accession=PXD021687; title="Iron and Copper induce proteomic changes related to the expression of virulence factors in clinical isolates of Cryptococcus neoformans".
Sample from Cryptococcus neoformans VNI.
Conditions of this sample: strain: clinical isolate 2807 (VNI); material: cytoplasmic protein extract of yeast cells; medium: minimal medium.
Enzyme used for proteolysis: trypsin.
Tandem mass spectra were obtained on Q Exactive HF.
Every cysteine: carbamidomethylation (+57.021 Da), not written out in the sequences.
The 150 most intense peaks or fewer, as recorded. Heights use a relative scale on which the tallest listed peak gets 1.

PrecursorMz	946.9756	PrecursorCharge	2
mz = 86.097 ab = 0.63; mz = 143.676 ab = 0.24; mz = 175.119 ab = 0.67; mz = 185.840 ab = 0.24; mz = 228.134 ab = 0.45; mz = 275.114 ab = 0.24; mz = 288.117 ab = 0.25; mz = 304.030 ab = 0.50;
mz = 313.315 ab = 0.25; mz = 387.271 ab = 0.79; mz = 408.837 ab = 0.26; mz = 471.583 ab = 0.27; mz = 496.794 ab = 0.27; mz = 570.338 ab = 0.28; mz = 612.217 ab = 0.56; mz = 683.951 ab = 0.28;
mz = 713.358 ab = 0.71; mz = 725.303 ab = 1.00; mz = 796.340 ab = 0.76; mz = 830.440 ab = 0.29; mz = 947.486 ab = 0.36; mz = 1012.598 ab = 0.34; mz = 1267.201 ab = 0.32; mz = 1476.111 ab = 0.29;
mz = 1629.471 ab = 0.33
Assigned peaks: imm L/I at 86.097 | y1 at 175.119 | y3 at 387.271 | b5 at 612.217 | b6 at 725.303 | b7 at 796.340
Interpretation: EANCHLAPVAAWADIVR [probable, 90%]
Mods: only the fixed ones; Molecular formula: C83H129N25O24S; Theoretical neutral mass: 1891.9363 Da; Error: +0.2 ppm; Explained intensity: 42%; Cleavages seen: 5 of 16; Protein's organism: Cryptococcus neoformans; Measured neutral mass: 1891.937 Da; Stretches of unproven order: E1-H5, P8-D14, I15-V16